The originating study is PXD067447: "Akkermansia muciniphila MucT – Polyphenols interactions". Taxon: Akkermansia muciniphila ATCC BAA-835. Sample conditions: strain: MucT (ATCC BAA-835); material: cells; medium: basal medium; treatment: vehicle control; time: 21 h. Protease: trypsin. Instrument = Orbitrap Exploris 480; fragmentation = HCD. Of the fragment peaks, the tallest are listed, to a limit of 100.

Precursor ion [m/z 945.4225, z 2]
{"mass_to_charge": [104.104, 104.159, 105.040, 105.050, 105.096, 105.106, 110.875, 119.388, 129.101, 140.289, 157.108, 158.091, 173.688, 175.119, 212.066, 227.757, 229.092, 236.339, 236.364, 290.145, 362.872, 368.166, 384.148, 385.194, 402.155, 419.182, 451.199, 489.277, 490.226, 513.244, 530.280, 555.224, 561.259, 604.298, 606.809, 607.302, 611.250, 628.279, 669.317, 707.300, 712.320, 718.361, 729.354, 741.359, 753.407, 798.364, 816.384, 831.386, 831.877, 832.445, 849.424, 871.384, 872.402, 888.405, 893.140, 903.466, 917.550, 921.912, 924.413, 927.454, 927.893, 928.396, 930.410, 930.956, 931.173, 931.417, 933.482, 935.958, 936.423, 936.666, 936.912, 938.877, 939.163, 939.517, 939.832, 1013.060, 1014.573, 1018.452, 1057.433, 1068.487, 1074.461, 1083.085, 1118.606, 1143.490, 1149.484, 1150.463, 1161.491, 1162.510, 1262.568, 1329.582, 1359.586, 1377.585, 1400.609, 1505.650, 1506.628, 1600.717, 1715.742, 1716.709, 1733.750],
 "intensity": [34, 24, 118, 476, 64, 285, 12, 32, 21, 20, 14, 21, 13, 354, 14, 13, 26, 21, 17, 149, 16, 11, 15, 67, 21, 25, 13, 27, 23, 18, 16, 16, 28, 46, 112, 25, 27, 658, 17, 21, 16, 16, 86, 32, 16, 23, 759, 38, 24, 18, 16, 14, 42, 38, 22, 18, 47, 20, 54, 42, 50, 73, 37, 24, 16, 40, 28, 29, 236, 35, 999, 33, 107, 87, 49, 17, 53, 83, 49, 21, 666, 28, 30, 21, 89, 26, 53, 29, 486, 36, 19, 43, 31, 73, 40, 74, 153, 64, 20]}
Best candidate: NNRGADLMSDSPAAAEDR [0.99]
Mods: none; Calculated mass: 1888.8334 Da; Matched intensity: 68%; Backbone bonds with an ion: 15 of 17; Taxon: Akkermansia muciniphila
Assigned peaks:
936.912: parent-NH3 2+
816.384: y_8
1074.461: b_10
628.279: b_6
1262.568: y_12
175.119: y_1
936.423: parent-H2O 2+
1715.742: b_17
290.145: y_2
1149.484: y_11
729.354: y_7
1018.452: y_10
1600.717: b_16
1505.650: y_15
385.194: b_3
1161.491: b_11
1057.433: b_10-NH3
1377.585: y_13
872.402: b_8
931.417: y_9
831.386: y_16 2+
888.405: y_17 2+
1329.582: b_13
741.359: b_7
1400.609: b_14
561.259: y_5
611.250: b_6-NH3
229.092: b_2
419.182: y_3
798.364: y_8-H2O
490.226: y_4
158.091: y_1-NH3
402.155: y_3-NH3
1143.490: b_11-H2O
1359.586: y_13-H2O
513.244: b_5
712.320: y_7-NH3
157.108: y_1-H2O
212.066: b_2-NH3
368.166: b_3-NH3